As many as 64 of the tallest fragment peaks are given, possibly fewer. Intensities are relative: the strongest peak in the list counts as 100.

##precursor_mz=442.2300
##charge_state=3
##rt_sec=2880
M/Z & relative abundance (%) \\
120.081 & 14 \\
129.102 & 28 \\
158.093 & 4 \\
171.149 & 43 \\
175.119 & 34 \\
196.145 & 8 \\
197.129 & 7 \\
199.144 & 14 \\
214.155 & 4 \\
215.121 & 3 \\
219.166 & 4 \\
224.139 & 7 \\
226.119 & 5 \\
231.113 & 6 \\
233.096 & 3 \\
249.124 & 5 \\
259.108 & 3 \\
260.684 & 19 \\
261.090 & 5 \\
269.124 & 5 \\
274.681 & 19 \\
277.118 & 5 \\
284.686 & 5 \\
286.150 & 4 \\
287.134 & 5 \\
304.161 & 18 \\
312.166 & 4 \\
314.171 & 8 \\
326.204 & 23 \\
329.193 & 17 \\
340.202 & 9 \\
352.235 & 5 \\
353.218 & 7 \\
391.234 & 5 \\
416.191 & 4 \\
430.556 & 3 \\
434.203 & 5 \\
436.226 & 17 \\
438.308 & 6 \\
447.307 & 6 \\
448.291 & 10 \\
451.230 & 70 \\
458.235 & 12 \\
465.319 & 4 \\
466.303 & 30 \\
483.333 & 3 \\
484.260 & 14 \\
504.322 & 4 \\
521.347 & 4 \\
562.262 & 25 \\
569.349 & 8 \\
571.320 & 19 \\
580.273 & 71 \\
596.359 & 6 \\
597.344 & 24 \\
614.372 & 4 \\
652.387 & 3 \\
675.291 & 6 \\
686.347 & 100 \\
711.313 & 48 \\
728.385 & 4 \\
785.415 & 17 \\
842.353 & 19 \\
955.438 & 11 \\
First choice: QIKIMMEFER
Estimated probability: 70%
Next best: IQKIMMEFER (prob. 5%)
Observed mass: 1323.668 Da
Annotation for the leading candidate: 120.081 -> Imm-F, 158.093 -> y1-NH3, 175.119 -> y1, 214.155 -> a2, 224.139 -> b2-H2O, 226.119 -> y3^2, 233.096 -> int. ME-CO, 249.124 -> int. EF-CO, 259.108 -> int. EF-H2O, 261.090 -> int. ME, 277.118 -> int. EF, 286.150 -> y2-H2O, 287.134 -> y2-NH3, 304.161 -> y2, 352.235 -> b3-H2O, 353.218 -> b3-NH3, 434.203 -> y3-NH3, 436.226 -> prec-H2O^3, 451.230 -> y3, 465.319 -> b4-H2O, 466.303 -> b4-NH3, 483.333 -> b4, 562.262 -> y4-H2O, 580.273 -> y4, 596.359 -> b5-H2O, 597.344 -> b5-NH3, 614.372 -> b5, 711.313 -> y5, 728.385 -> b6-NH3, 842.353 -> y6, 955.438 -> y7

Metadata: The specimen is from Homo sapiens. Method used for fragmentation: HCD.